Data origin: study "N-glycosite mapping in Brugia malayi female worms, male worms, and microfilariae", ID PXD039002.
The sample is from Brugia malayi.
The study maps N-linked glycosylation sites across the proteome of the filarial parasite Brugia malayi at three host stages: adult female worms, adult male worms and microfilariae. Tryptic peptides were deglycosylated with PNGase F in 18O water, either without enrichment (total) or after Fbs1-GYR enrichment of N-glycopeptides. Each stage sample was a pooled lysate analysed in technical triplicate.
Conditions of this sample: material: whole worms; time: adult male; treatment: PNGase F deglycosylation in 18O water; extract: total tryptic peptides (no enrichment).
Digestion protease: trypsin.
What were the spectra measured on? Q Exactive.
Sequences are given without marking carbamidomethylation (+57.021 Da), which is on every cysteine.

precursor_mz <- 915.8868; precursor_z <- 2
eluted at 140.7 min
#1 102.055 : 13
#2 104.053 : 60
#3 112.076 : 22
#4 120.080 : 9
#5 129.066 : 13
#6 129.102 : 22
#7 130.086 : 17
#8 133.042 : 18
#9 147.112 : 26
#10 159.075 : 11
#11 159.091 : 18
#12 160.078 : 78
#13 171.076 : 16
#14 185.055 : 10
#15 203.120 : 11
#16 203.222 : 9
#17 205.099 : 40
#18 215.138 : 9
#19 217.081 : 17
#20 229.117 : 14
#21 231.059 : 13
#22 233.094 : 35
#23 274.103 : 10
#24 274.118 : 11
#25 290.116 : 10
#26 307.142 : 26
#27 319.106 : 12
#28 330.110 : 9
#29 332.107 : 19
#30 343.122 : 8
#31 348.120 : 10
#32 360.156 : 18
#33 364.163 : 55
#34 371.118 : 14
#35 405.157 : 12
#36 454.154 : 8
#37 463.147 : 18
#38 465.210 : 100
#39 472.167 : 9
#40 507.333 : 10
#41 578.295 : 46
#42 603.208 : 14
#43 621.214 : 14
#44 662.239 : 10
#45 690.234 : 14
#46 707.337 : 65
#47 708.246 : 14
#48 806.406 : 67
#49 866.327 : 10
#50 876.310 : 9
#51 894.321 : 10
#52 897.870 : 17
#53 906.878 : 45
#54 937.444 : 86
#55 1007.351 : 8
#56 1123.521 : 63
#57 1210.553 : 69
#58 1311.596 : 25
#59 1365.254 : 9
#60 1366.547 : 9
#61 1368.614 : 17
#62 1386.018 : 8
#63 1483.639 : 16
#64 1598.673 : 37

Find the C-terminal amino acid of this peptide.
Lysine, written K.

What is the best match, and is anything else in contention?
MTDDGTSWMVEITGCK (prob. 99%)

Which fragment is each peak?
102.055 imm. E
104.053 imm. M
129.102 y_1-18
130.086 y_1-17
133.042 imm. C(cam)
147.112 y_1
159.075 internal GT
159.091 imm. W
205.099 a_2
215.138 internal IT
217.081 internal TD
229.117 internal VE
231.059 internal DD
233.094 b_2
274.103 internal DGT
274.118 internal SW
290.116 y_2-17
307.142 y_2
319.106 internal TGC
330.110 b_3-18
332.107 internal TDD
348.120 b_3
360.156 internal MVE
364.163 y_3
405.157 internal SWM
463.147 b_4
465.210 y_4
578.295 y_5
603.208 b_6-18
621.214 b_6
690.234 b_7-18
707.337 y_6
708.246 b_7
806.406 y_7
866.327 a_8
876.310 b_8-18
894.321 b_8
906.878 prec-18(2+)
937.444 y_8
1007.351 b_9-18
1123.521 y_9
1210.553 y_10
1311.596 y_11
1366.547 b_12
1368.614 y_12
1483.639 y_13
1598.673 y_14

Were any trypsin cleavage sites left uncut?
No, none.

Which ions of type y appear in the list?
y1, y2, y3, y4, y5, y6, y7, y8, y9, y10, y11, y12, y13 and y14.